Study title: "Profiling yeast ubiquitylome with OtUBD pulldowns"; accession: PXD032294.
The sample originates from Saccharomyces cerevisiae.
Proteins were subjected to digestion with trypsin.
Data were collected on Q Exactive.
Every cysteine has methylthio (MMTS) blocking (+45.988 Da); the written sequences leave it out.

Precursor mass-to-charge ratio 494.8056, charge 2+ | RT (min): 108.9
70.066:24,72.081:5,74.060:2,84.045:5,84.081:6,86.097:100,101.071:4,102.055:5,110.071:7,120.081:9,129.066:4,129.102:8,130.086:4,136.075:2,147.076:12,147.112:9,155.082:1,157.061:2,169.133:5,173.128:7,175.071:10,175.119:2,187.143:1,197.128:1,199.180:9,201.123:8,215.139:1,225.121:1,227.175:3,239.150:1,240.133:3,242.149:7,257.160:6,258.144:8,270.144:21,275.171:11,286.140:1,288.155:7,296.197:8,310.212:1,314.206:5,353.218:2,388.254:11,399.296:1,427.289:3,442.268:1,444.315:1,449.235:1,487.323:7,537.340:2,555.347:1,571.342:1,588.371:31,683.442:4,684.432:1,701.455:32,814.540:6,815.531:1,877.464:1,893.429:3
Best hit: SSILTVLQK
Conf.: 99%
Molecular formula: C44H81N11O14 | Calculated monoisotopic mass: 987.5964 Da | Intensity explained: 82% | Cleavages seen: 7 of 8 | Source protein: Nucleoporin NUP188 (NUP188, P52593) | Protein positions: 992-1000 | Measured neutral mass: 987.597 Da
Fragment assignments: y1 at 147.112, y2 at 275.171, y3 at 388.254, y4 at 487.323, y5 at 588.371, y6 at 701.455, y7 at 814.540, b2 at 175.071, b3 at 288.155, y1-H2O at 129.102, y1-NH3 at 130.086, y2-H2O at 257.160, y2-NH3 at 258.144, y5-NH3 at 571.342, y6-H2O at 683.442, y6-NH3 at 684.432, b2-H2O at 157.061, b3-H2O at 270.144, a2 at 147.076, internal SI-CO at 173.128, internal LT-CO at 187.143, internal LT-H2O at 197.128, internal IL-CO at 199.180, internal SI at 201.123, internal LT at 215.139, internal IL at 227.175, internal LQ at 242.149, internal SIL-H2O at 296.197, internal SIL at 314.206, internal ILTV at 427.289, internal TVLQ at 442.268, V immonium at 72.081, T immonium at 74.060, Q-NH3 immonium at 84.045, K-NH3 immonium at 84.081, L/I immonium at 86.097, Q immonium at 101.071